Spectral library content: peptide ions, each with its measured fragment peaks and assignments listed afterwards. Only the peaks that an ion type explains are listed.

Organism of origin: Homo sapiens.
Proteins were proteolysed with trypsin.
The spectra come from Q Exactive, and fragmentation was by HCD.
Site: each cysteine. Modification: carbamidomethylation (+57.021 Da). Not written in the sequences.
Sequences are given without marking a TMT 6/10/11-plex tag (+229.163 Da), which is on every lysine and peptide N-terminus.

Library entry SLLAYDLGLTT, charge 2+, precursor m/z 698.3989
120.066 (5) = y1
136.076 (18) = Imm-Y
143.118 (2) = LG-CO internal
171.113 (4) = LG internal
187.144 (1) = LT-CO internal
203.103 (14) = y2-H2O
215.139 (5) = LT internal
221.113 (9) = y2
229.119 (3) = DL internal
230.170 (14) = cleaved tag
272.160 (5) = GLT internal
279.097 (8) = YD internal
286.140 (5) = DLG internal
316.186 (2) = y3-H2O
317.202 (13) = b1
350.134 (5) = AYD internal
373.208 (2) = y4-H2O
402.291 (5) = a2
430.287 (24) = b2
515.374 (5) = a3
543.370 (42) = b3
586.415 (2) = a4
614.407 (65) = b4
777.472 (16) = b5
892.497 (100) = b6
1005.577 (12) = b7
1062.603 (36) = b8
Conf.: 0.99

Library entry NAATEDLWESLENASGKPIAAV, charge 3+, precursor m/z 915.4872
143.082 (5) = AA internal
159.092 (61) = Imm-W
173.129 (8) = SL-CO internal
183.149 (25) = PI-CO internal
201.124 (5) = SL internal
211.144 (16) = PI internal
230.170 (68) = cleaved tag
282.181 (17) = PIA internal
316.130 (6) = WE internal
344.213 (12) = b1
353.219 (8) = PIAA internal
387.255 (4) = a2
415.250 (14) = b2
415.287 (12) = GK internal
470.298 (13) = y5
486.287 (20) = b3
502.319 (14) = SGK internal
573.355 (7) = ASGK internal
587.336 (12) = b4
716.378 (12) = b5
831.405 (100) = b6
884.578 (9) = y7
944.489 (97) = b7
971.611 (17) = y8
1102.568 (5) = a8
1130.562 (17) = b8
1138.086 (5) = b17(2+)
1156.689 (6) = y10
1259.609 (12) = b9
1328.629 (9) = b10-H2O
Conf.: 0.99

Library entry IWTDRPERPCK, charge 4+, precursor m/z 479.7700
159.092 (28) = Imm-W
230.171 (100) = cleaved tag
315.260 (15) = a1
343.256 (33) = b1
376.277 (52) = y1
383.206 (8) = RPE internal
391.225 (19) = y7(3+)
508.283 (49) = y6(2+)
529.335 (13) = b2
536.306 (15) = y2
564.307 (8) = b7(2+)
577.819 (8) = y7-NH3(2+)
630.382 (14) = b3
633.361 (21) = y3
635.337 (10) = y8-NH3(2+)
745.412 (16) = b4
Conf.: 0.99

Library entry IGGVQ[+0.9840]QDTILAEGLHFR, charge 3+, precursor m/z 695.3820
120.081 (9) = Imm-F
175.119 (19) = y1
230.170 (31) = cleaved tag
244.093 (11) = QD internal
258.109 (8) = Q[+0.9840]Q internal
285.135 (8) = HF internal
308.172 (8) = GLH internal
315.260 (7) = a1
322.188 (14) = y2
343.254 (15) = b1
400.276 (9) = b2
442.220 (15) = y3-NH3
457.298 (41) = b3
459.247 (14) = y3
528.371 (30) = a4
556.366 (100) = b4
629.352 (51) = y5
657.413 (13) = a5
685.409 (73) = b5
758.395 (35) = y6
813.468 (20) = b6
829.432 (70) = y7
925.493 (7) = y8-NH3
928.495 (52) = b7
942.517 (76) = y8
1011.532 (42) = b8-H2O
1029.542 (34) = b8
1055.603 (18) = y9
1142.625 (9) = b9
1156.649 (7) = y10
Conf.: 0.98

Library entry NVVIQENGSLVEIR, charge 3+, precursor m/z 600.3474
158.092 (4) = y1-NH3
175.119 (16) = y1
201.124 (2) = SL internal
229.118 (3) = VE internal
230.170 (10) = cleaved tag
240.097 (2) = QE-H2O internal
242.149 (4) = IQ internal
258.108 (4) = QE internal
271.176 (5) = y2-NH3
288.203 (29) = y2
316.218 (3) = a1
344.213 (26) = b1
415.286 (21) = a2
417.245 (9) = y3
443.281 (82) = b2
514.354 (9) = a3
516.313 (15) = y4
542.349 (100) = b3
627.439 (3) = a4
629.397 (12) = y5
655.434 (32) = b4
716.429 (8) = y6
773.451 (17) = y7
783.493 (10) = b5
870.469 (5) = y8-NH3
887.494 (13) = y8
912.534 (3) = b6
998.521 (3) = y9-H2O
999.512 (7) = y9-NH3
1016.537 (10) = y9
1127.570 (6) = y10-NH3
1144.595 (3) = y10
Conf.: 0.99